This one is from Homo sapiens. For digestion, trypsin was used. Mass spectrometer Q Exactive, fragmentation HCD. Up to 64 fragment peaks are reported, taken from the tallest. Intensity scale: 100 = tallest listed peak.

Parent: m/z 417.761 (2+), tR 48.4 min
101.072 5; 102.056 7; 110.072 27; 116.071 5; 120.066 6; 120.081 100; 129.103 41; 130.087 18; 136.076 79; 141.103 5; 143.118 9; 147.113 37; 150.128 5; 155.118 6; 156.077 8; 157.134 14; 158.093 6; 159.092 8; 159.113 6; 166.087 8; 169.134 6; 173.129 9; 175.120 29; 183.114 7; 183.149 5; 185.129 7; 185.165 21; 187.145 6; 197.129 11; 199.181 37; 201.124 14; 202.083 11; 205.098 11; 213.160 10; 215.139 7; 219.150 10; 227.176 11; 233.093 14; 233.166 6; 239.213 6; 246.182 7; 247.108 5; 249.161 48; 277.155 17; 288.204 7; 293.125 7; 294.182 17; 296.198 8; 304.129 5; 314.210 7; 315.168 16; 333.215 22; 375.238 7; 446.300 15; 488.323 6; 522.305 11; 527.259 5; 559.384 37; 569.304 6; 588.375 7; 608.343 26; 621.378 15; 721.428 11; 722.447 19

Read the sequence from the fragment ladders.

Neutral mass 833.507 Da (precursor m/z 417.761, 2+).

y series from the C-terminal end, starting value H2O + H+ (19.018):
y1 147.113: +128.095 = K
y2 294.182: +147.069 = F
y? 608.343: +314.161 = a gap, perhaps K + W
y? 721.428: +113.085 = L/I
MH+ exceeds the last y ion by 113.09, corresponding to L/I

Reading from the N-terminal end, the b series starts at a proton (1.007):
b2 227.176: +226.169 = perhaps L/I + L/I
b3 314.210: +87.034 = S

From b 314.210, y 294.182 and the neutral mass: 227.13 = a gap, perhaps A + R, or L/I + N, or Q + V

Sequence with mass gaps: LLS(227.13 Da)FK. L = Leu or Ile.

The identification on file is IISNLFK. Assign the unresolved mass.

NL accounts for the 227.13 gap (calc. 227.127).
Total: 833.501 Da calculated, 833.507 Da from the precursor.

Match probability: 0.95
Labelled peaks:
| m/z | ion |
|---|---|
| 147.113 | y1 |
| 294.182 | y2 |
| 608.343 | y5 |
| 721.428 | y6 |
| 227.176 | b2 |
| 314.210 | b3 |
| 129.103 | y1-H2O |
| 130.087 | y1-NH3 |
| 277.155 | y2-NH3 |
| 296.198 | b3-H2O |
| 199.181 | a2 |
| 315.168 | ISN internal |
| 120.081 | Imm-F |